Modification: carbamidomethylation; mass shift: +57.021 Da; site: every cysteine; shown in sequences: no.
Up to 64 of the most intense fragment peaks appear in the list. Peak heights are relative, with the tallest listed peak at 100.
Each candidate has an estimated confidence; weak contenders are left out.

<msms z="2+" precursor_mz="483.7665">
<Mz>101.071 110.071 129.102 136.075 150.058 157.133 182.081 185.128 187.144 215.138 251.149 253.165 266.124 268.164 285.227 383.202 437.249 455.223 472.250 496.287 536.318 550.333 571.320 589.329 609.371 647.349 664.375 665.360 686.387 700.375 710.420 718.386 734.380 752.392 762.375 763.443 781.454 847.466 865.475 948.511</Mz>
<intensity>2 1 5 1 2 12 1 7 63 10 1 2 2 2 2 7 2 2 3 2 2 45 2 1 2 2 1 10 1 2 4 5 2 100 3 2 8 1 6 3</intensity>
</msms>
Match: TLSDLRVY
Probability correct: 99%
Formula: C43H71N11O14 | Mass error: +0.3 ppm | Cleavages seen: 7 of 7 | Neutral mass: 965.518 Da | Stretches of unproven order: none
Assignments: 182.081 [y1]; 437.249 [y3]; 550.333 [y4]; 665.360 [y5]; 752.392 [y6]; 865.475 [y7]; 215.138 [b2]; 686.387 [b6]; 647.349 [y5-H2O]; 734.380 [y6-H2O]; 847.466 [y7-H2O]; 187.144 [a2]; 472.250 [internal SDLR]; 136.075 [imm Y]

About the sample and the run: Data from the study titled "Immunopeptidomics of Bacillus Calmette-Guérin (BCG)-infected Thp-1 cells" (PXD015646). Conditions of this sample: organism: Homo sapiens infected with Mycobacterium bovis BCG; strain: THP-1; material: macrophage-like cells (PMA-differentiated); treatment: infection with BCG-GFP; extract: HLA class I-bound peptides (W6/32 immunoprecipitation); fraction: pooled odd HPLC fractions. Data were acquired on peptides that had not been treated with a protease. Instrument: Orbitrap Fusion Lumos.